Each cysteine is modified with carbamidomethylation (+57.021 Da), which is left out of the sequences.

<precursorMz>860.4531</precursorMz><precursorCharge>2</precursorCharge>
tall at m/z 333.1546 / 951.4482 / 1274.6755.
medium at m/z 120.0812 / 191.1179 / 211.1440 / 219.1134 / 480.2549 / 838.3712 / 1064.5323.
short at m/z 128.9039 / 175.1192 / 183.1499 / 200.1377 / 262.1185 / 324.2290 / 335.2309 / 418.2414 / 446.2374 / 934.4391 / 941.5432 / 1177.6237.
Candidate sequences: {"AFNLPLILNEDAYAR": 0.99}
Elemental formula: C79H122N20O23
Mass error: -4.4 ppm
Cleavages seen: 9 of 14
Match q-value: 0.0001
Measured neutral mass: 1718.892 Da
Assignments:
mz,ion
1274.6755,y11
333.1546,b3
951.4482,y8
219.1134,b2
838.3712,y7
191.1179,a2
480.2549,y4
1064.5323,y9
211.1440,int(LP)
120.0812,immonium F
262.1185,int(FN)
1177.6237,y10
183.1499,int(LP-28)
418.2414,a4
324.2290,int(LPL)
446.2374,b4
175.1192,y1
934.4391,y8-17

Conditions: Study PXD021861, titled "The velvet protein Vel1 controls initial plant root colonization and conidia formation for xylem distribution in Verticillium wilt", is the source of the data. The sample derives from Verticillium dahliae JR2. Experimental condition: strain: JR2; material: mycelium; medium: potato dextrose medium; time: 72 h growth; extract: GFP-Trap affinity pull-down. Peptides were generated by digestion with trypsin. The instrument in this experiment was Q Exactive HF. Charge deconvolution was applied to those fragments whose charge was readable.